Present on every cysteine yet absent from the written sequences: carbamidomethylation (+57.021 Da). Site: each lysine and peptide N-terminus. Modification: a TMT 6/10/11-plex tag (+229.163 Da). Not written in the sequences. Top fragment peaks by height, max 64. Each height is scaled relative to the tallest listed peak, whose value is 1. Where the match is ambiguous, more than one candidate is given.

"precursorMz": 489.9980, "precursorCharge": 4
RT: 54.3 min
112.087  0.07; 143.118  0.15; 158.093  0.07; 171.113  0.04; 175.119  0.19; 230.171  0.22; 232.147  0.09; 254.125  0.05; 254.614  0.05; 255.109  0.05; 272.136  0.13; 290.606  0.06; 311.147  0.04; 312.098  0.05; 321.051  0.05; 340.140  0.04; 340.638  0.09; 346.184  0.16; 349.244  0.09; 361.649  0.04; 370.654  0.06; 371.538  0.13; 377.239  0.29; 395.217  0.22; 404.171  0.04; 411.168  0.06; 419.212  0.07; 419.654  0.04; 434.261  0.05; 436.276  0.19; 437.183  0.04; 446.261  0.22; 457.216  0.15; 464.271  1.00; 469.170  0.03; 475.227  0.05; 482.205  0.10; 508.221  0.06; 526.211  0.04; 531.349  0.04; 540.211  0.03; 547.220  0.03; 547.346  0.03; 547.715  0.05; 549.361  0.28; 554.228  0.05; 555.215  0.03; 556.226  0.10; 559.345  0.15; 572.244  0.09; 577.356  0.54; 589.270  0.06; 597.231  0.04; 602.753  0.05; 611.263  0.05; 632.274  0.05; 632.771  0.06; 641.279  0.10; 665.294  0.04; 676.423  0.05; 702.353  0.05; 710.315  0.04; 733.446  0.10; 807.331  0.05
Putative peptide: FSLVGIAGQDLNEGNR, carrying a calcium ion in place of two protons (+37.947 Da) at an undetermined site
Assignment confidence: 90%
Alternative assignments: none found
Protein: Plastin-2 (Lcp1, Q61233) | Position in protein: 473-488 | Taxon: Mus musculus | Observed mass: 1955.963 Da
Fragment matches: y1 (175.119); y3 (346.184); y4 (475.227); y5 (589.270); y6 (702.353); y10++ (556.226); y12++ (641.279); b1 (377.239); b2 (464.271); b3 (577.356); b4 (676.423); b5 (733.446); y1-NH3 (158.093); y2-NH3 (272.136); y4-H2O (457.216); y5-NH3 (572.244); y7-NH3++ (419.654); y10-H2O++ (547.220); y10-NH3++ (547.715); y12-H2O++ (632.274); y12-NH3++ (632.771); b2-H2O (446.261); b3-H2O (559.345); a1 (349.244); a2 (436.276); a3 (549.361); int(GI-CO) (143.118); int(GI) (171.113); immonium R-NH3 (112.087); intact tag (230.171)

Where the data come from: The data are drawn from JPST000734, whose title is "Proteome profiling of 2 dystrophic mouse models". The biological source of the sample is Mus musculus. Sample details: strain: C57BL/6 background; material: tibialis anterior muscle; health: mixed: healthy and Duchenne muscular dystrophy models; multiplexed genotypes: wild type, mdx, mdx52 (3 mice each); fraction: IEF fraction 41. Enzymatic digestion was performed using trypsin. The spectra come from Q Exactive, and fragmentation was by HCD.